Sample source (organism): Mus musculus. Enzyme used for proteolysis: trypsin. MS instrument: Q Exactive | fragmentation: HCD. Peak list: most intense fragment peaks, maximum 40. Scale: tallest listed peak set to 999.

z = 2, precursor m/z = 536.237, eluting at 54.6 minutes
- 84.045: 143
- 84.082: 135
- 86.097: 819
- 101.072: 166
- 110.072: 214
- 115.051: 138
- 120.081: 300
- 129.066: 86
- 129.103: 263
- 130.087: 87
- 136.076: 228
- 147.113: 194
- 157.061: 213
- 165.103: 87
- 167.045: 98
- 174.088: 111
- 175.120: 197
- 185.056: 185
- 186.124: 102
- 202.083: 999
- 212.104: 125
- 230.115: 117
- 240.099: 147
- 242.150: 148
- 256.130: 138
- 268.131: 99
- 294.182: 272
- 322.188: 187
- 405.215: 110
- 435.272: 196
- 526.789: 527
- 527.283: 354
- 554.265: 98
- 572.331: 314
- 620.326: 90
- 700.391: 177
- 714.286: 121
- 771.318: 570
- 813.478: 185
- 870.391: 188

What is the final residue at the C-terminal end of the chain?
Lysine, written K.

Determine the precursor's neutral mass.
(m/z − 1.00728) × 2 = 1070.459 Da.

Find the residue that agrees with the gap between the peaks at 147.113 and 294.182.
Observed 147.069, residue mass 147.068, matched to phenylalanine (F).

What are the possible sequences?
1. SNVGC(+57.02)MEFK	very high

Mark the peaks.
mz,ion
202.083,b_2
771.318,y_6
120.081,imm. F
294.182,y_2
129.103,y_1-H2O
147.113,y_1
870.391,y_7
185.056,b_2-NH3
84.045,imm. E-H2O
84.082,imm. K-NH3
174.088,a_2
405.215,y_3-H2O
554.265,y_4
130.087,y_1-NH3

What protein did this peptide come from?
G-protein coupled receptor 171 (Gpr171, Q8BG55), residues 161 to 169.

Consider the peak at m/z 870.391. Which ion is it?
The peak at m/z 870.391 is the ion y_7, which here means the last 7 residues (VGCMEFK), charge 1+.